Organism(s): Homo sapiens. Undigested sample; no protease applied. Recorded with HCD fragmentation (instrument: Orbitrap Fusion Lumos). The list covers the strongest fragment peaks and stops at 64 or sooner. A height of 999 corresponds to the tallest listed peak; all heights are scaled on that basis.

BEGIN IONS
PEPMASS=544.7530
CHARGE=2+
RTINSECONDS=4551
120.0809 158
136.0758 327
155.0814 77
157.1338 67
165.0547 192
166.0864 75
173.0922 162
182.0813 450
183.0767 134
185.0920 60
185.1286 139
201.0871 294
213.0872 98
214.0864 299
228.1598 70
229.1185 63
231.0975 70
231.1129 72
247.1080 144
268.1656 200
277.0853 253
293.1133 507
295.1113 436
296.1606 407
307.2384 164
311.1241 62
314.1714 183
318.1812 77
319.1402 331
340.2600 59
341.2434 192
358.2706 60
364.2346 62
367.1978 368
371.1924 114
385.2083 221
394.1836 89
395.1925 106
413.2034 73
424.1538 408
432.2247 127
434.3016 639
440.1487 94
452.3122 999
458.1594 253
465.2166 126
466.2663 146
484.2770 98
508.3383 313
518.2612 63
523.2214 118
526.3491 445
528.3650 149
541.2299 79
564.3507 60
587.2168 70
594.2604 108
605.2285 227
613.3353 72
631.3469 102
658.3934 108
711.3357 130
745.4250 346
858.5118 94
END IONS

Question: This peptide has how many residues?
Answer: 9 amino acid residues.

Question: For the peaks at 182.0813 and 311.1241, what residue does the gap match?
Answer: Measured gap 129.0428 versus residue mass 129.0426: a match to glutamate (E).

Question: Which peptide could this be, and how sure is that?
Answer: EAIAVFM(+15.99)EY - confident, 99%

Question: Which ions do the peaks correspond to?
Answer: immonium F 120.0809, immonium Y 136.0758, a2+ 173.0922, y1+ 182.0813, b2-H2O+ 183.0767, b2+ 201.0871, y2-H2O+ 293.1133, b3-H2O+ 296.1606, y2+ 311.1241, b3+ 314.1714, internal-AVF 318.1812, b4-H2O+ 367.1978, b4+ 385.2083, internal-FM(+15.99)E 424.1538, y3-H2O+ 440.1487, y3+ 458.1594, internal-AVFM(+15.99) 465.2166, b5-H2O+ 466.2663, b5+ 484.2770, internal-VFM(+15.99)E 523.2214, y4-CH4SO+ 541.2299, y4-H2O+ 587.2168, y4+ 605.2285, b6-H2O+ 613.3353, b6+ 631.3469, y6-CH4SO+ 711.3357

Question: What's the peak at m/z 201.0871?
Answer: m/z: 201.0871 | Ion: b2+ | Description: the first 2 residues (EA), charge 1+

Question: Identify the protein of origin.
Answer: Guanylate-binding protein 7 (GBP7, Q8N8V2), residues 362 to 370.

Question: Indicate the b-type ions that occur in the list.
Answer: b2, b3, b4, b5 and b6.